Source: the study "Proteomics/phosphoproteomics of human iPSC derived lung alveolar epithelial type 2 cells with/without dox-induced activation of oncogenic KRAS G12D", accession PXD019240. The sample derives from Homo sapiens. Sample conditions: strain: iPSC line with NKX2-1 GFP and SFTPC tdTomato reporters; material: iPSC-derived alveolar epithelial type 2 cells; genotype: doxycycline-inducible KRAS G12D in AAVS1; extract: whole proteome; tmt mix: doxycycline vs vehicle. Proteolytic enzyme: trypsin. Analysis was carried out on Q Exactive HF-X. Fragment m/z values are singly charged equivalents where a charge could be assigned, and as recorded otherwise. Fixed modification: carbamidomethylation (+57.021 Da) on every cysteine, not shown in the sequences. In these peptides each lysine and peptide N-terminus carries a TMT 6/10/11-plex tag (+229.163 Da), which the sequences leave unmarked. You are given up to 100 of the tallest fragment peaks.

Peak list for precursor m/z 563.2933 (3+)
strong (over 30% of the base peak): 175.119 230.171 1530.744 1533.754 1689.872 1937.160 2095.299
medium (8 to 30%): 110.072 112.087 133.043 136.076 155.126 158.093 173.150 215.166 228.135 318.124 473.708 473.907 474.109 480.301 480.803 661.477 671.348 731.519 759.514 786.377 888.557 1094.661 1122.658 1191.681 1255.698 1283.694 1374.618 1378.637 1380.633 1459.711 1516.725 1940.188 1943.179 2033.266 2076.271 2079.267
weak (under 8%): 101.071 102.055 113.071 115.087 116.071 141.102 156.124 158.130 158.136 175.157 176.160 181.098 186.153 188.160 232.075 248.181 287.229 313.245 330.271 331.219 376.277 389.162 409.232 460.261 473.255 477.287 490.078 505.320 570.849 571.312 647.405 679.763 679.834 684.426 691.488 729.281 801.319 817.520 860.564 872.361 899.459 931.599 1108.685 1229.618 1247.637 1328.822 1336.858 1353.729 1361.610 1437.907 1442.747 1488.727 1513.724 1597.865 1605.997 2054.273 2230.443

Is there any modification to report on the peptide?
No reportable modification.

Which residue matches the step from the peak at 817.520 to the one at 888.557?
The difference is 71.037, which corresponds to alanine (A), residue mass 71.037.

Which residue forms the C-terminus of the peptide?
Arginine, symbol R.

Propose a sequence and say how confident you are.
1. TEKAAYCACR: 99%

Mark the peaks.
175.119 = y1 | 729.281 = y5 | 331.219 = b1 | 460.261 = b2 | 817.520 = b3 | 888.557 = b4 | 480.301 = b5++ | 1122.658 = b6 | 1353.729 = b8 | 158.093 = y1-NH3 | 318.124 = y2-NH3 | 389.162 = y3-NH3 | 860.564 = a4 | 1094.661 = a6 | 102.055 = E immonium | 112.087 = R-NH3 immonium | 133.043 = C(cam) immonium | 136.076 = Y immonium | 230.171 = cleaved tag | 480.803 = b5++ isotope

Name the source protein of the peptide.
Prolow-density lipoprotein receptor-related protein 1 (LRP1, Q07954), residues 3801 to 3810.

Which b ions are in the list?
b1, b2, b3, b4, b5, b6 and b8.

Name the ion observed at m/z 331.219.
What appears at m/z 331.219 is b1, namely the first residue (T), charge 1+.